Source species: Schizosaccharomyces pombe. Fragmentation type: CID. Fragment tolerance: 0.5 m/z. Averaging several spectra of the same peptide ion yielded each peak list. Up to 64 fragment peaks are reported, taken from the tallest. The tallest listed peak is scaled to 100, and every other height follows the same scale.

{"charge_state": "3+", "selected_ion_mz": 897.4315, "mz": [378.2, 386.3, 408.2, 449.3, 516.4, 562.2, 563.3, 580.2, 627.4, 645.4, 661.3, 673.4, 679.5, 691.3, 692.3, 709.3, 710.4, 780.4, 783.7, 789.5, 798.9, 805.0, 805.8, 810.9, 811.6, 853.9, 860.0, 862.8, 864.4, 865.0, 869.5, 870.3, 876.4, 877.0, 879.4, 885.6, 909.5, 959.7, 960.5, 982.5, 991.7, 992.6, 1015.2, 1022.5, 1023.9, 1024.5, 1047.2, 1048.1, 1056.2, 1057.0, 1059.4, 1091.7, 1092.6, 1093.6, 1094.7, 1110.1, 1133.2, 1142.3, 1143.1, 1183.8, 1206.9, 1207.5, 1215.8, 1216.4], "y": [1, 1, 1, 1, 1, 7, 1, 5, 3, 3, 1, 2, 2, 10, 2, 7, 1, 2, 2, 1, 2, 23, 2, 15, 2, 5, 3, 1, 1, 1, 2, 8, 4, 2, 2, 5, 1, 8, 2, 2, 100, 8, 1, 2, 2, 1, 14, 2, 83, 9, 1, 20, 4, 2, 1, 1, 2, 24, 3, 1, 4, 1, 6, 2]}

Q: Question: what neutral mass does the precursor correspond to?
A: 2689.273 Da, where the mass equals 3 times (m/z − 1.00728).

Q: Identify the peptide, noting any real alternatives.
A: {"IFM[Oxidation]TAEPM[Oxidation]SEELSVAIETGHVNPR": 0.99}

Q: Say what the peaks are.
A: b5-18 562.2; b5-18 iso1 563.3; b6-18 691.3; b6-18 iso1 692.3; b6 709.3; b6 iso1 710.4; y22^3+ 810.9; y18-18^2+ 982.5; y18^2+ 991.7; y19-18^2+ 1047.2; y19^2+ 1056.2; y20^2+ 1091.7; y21^2+ 1142.3; y22^2+ 1215.8